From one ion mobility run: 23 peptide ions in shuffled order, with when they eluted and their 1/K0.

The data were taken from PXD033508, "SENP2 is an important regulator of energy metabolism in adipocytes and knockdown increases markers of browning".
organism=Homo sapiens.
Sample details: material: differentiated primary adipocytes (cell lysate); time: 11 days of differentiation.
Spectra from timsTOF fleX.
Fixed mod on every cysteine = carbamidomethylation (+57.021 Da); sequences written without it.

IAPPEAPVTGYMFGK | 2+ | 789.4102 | 44.9 min | 1.007
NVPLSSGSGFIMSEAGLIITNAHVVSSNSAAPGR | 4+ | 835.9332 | 78.4 min | 1.023
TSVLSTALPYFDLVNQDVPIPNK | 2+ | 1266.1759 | 78.7 min | 1.324
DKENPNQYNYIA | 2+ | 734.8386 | 19.1 min | 0.961
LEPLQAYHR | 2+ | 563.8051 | 13.2 min | 0.889
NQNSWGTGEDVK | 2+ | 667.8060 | 8.1 min | 0.916
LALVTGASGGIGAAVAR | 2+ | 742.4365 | 36.4 min | 1.117
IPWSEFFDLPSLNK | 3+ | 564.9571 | 79.3 min | 0.763
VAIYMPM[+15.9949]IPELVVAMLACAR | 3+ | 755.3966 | 81.0 min | 0.992
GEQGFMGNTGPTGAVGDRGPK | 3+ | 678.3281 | 16.4 min | 0.832
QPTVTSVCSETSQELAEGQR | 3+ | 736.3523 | 26.1 min | 0.957
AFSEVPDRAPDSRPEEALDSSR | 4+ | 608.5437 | 18.7 min | 0.877
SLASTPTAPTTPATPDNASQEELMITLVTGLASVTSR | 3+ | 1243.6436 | 80.5 min | 1.337
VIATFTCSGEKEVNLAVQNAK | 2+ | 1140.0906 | 35.6 min | 1.314
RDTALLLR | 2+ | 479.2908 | 12.5 min | 0.837
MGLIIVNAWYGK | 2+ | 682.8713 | 64.0 min | 0.945
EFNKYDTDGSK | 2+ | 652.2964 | 5.2 min | 0.915
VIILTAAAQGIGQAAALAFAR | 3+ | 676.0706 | 79.8 min | 0.978
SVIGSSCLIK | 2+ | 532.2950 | 23.0 min | 0.847
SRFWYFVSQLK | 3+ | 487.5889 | 56.2 min | 0.749
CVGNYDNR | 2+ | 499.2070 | 4.8 min | 0.817
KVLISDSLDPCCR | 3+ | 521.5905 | 22.7 min | 0.772
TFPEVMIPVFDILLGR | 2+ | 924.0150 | 81.2 min | 1.102